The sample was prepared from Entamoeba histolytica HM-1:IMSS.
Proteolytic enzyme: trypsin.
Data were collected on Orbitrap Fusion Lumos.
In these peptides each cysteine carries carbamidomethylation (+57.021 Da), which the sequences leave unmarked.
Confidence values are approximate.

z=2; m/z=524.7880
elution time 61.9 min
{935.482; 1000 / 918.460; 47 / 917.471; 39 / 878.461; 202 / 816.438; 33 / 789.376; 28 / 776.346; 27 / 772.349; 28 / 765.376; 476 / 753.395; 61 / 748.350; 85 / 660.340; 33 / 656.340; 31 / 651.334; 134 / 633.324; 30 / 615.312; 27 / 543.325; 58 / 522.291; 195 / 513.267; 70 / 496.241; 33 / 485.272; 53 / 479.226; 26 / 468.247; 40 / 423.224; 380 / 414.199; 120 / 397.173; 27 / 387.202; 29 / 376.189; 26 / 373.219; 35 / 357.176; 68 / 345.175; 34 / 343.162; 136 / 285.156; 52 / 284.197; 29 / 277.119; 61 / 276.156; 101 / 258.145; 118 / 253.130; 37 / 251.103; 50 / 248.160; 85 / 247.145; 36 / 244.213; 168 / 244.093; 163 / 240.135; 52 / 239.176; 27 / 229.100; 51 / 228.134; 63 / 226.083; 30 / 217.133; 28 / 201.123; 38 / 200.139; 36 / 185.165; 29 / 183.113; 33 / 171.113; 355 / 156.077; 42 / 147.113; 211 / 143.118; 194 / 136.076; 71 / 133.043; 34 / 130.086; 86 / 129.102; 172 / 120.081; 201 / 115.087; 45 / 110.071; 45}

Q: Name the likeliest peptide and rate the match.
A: IGLNEVFEK
P(correct): 99%
Not ruled out: none close

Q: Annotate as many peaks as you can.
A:
120.081 F immonium
129.102 y1-18
130.086 y1-17
143.118 a2
147.113 y1
171.113 b2
200.139 internal LN-28
226.083 internal NE-18
228.134 internal LN
244.093 internal NE
247.145 internal VF
258.145 y2-18
276.156 y2
277.119 internal FE
284.197 b3
285.156 internal GLN
343.162 internal NEV
357.176 internal LNE
376.189 internal EVF
414.199 internal GLNE
423.224 y3
468.247 y8^2
522.291 y4
633.324 y5-18
651.334 y5
748.350 y6-17
765.376 y6
878.461 y7
917.471 y8-18
918.460 y8-17
935.482 y8

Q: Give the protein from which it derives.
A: Ras-like GTP-binding protein RHO1 (RHO1, P31021), residues 170 to 178; it is shared, with other genes numbering 1.

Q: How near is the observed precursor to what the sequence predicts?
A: Calculated m/z: 524.7873; error: +1.3 ppm.

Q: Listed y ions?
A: y1, y2, y3, y4, y5, y6, y7 and y8.